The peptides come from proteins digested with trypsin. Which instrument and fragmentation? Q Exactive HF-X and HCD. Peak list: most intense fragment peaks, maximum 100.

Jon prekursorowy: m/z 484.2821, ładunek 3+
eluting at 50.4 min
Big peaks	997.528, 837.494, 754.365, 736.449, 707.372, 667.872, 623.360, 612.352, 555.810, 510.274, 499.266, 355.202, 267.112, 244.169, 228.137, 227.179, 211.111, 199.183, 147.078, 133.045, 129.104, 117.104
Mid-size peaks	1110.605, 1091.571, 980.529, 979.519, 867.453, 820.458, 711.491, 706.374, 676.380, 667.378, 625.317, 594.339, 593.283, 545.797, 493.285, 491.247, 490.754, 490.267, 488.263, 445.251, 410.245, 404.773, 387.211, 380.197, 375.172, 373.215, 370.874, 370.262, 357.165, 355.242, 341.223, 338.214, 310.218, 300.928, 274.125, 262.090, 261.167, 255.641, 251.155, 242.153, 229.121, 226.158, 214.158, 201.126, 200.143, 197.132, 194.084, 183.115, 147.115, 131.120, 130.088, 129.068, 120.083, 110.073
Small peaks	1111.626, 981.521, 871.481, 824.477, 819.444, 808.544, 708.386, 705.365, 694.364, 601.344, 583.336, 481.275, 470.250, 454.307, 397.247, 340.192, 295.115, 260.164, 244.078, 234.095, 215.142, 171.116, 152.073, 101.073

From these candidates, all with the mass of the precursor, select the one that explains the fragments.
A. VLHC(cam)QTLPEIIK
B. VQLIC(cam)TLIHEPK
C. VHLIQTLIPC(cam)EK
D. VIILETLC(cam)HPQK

B. Matches (b and y ions) = 2 for A, 17 for B, 2 for C and 2 for D.

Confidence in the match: very strong, 99%
Matched peaks: 101.073: Imm-Q; 110.073: Imm-H; 129.104: y1-H2O; 130.088: y1-NH3; 133.045: Imm-C(cam); 147.115: y1; 197.132: internal-TL-H2O; 199.183: internal-LI-CO; 200.143: a2; 211.111: b2-NH3; 214.158: internal-QL-CO; 215.142: internal-TL; 226.158: y2-H2O; 227.179: internal-LI; 228.137: b2; 234.095: internal-C(cam)T-CO; 242.153: internal-QL; 244.078: internal-C(cam)T-H2O; 244.169: y2; 251.155: internal-IH; 255.641: y4++; 262.090: internal-C(cam)T; 267.112: internal-HE; 274.125: internal-IC(cam); 341.223: b3; 355.202: y3-H2O; 355.242: internal-QLI; 357.165: internal-IC(cam)T-H2O; 370.874: y9+++; 373.215: y3; 375.172: internal-IC(cam)T; 380.197: internal-IHE; 387.211: internal-LIC(cam); 410.245: y7-H2O++; 454.307: b4; 488.263: internal-LIC(cam)T; 490.267: y8-H2O++; 490.754: y8-NH3++; 493.285: internal-LIHE; 499.266: y8++; 510.274: y4; 555.810: y9++; 612.352: y10++; 623.360: y5; 667.378: y11-H2O++; 667.872: y11-NH3++; 676.380: y11++; 736.449: y6; 837.494: y7; 979.519: y8-H2O; 997.528: y8; 1110.605: y9